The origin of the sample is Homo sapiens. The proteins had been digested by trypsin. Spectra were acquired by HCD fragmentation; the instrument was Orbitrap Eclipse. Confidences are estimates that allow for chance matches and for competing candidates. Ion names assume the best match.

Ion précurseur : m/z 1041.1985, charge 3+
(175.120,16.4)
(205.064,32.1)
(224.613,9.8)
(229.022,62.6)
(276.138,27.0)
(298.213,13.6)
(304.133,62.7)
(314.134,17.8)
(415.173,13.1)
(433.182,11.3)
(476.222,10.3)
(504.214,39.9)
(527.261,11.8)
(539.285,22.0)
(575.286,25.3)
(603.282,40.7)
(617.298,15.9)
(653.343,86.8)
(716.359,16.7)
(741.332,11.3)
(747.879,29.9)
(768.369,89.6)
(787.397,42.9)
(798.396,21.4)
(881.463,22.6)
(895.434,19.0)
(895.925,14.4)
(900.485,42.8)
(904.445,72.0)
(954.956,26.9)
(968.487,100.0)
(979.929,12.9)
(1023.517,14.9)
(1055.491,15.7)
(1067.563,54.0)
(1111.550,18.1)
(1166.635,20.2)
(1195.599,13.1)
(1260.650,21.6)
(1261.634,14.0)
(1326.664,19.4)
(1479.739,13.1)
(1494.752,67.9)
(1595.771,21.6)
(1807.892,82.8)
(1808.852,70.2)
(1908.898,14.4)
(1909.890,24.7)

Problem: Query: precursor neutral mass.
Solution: 3120.574 Da = 3 × (m/z − 1.00728).

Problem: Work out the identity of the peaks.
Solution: y1 = 175.120, b2 = 205.064, a3 = 276.138, int IAL = 298.213, b3 = 304.133, int TPD = 314.134, b4-H2O = 415.173, b4 = 433.182, a5 = 476.222, b5 = 504.214, b6-CH4SO = 539.285, a6 = 575.286, b6 = 603.282, y6 = 653.343, b7 = 716.359, y14++ = 747.879, y7 = 768.369, b8 = 787.397, y15++ = 798.396, y8 = 881.463, y17-H2O++ = 895.434, y17-NH3++ = 895.925, b9 = 900.485, y17++ = 904.445, y18++ = 954.956, y9 = 968.487, y10 = 1067.563, y21++ = 1111.550, y11 = 1166.635, y12 = 1326.664, y14 = 1494.752, y15 = 1595.771, y17 = 1807.892, y18 = 1908.898, y18 isotope = 1909.890

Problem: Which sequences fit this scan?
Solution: M(ox)GVEAVIALLEATPDTPAC(cam)VVSLN(deam)GNHAVR
Certainty: high

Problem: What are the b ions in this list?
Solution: b2, b3, b4, b5, b6, b7, b8 and b9.

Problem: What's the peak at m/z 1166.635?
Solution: The peak at m/z 1166.635 is assigned to y11, which represents the last 11 residues (VVSLNGNHAVR), charge 1+.

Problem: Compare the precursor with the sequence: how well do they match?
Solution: The calculated m/z equals 1041.1934; accordingly, the error equals +4.9 ppm.